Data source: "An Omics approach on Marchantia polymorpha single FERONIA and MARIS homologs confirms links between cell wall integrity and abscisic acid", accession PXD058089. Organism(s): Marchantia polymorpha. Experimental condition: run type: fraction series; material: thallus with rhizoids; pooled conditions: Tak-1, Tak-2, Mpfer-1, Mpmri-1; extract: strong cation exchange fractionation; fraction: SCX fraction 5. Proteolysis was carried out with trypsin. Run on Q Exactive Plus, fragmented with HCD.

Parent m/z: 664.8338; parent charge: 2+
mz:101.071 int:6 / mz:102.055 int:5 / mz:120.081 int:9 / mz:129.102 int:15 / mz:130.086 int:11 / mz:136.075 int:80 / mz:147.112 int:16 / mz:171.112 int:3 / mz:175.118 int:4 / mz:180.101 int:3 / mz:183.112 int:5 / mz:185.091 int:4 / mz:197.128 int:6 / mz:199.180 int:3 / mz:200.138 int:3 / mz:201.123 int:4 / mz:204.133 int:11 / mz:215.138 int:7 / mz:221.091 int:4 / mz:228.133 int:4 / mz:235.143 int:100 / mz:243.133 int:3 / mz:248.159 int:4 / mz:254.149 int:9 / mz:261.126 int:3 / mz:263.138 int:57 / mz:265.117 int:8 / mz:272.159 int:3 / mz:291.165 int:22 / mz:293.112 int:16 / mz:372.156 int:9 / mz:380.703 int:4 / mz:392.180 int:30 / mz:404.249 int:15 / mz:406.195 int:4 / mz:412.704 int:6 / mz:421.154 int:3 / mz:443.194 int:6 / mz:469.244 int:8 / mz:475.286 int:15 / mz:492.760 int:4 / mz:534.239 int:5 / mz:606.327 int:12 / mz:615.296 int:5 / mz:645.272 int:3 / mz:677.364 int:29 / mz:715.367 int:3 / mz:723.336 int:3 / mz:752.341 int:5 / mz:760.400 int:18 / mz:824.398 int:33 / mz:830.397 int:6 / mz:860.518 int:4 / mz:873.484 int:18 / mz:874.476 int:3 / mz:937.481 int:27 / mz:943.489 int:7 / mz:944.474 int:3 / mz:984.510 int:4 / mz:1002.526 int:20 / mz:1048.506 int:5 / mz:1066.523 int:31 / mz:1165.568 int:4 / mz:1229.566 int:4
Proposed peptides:
* VYEIM[+15.9949]AMALSGK (99%)
Formula: C58H97N13O18S2; Theoretical neutral mass: 1327.6516 Da; Precursor mass error: +1.1 ppm; Explained intensity: 84%; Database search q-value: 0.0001; Precursor neutral mass: 1327.653 Da; Order not shown by the fragments: none
Peaks accounted for:
| m/z | ion |
|---|---|
| 147.112 | y1 +K |
| 204.133 | y2 +G |
| 291.165 | y3 +S |
| 404.249 | y4 +L |
| 475.286 | y5 +A |
| 606.327 | y6 +M |
| 677.364 | y7 +A |
| 824.398 | y8 +M[+15.9949] |
| 412.704 | y8 2+ |
| 937.481 | y9 +I |
| 469.244 | y9 2+ |
| 1066.523 | y10 +E |
| 615.296 | y11 2+ +Y |
| 263.138 | b2 +VY |
| 392.180 | b3 +E |
| 723.336 | b6 +IM[+15.9949]A |
| 129.102 | y1-H2O |
| 130.086 | y1-NH3 |
| 760.400 | y8-CH4SO |
| 380.703 | y8-CH4SO 2+ |
| 873.484 | y9-CH4SO |
| 1002.526 | y10-CH4SO |
| 1048.506 | y10-H2O |
| 235.143 | a2 |
| 183.112 | int. LS-H2O |
| 201.123 | int. LS |
| 215.138 | int. EI-CO |
| 243.133 | int. EI |
| 254.149 | int. ALS-H2O |
| 261.126 | int. IM[+15.9949] |
| 265.117 | int. YE-CO |
| 272.159 | int. ALS |
| 293.112 | int. YE |
| 406.195 | int. YEI |
| 421.154 | int. M[+15.9949]AMA |
| 102.055 | imm E |
| 136.075 | imm Y |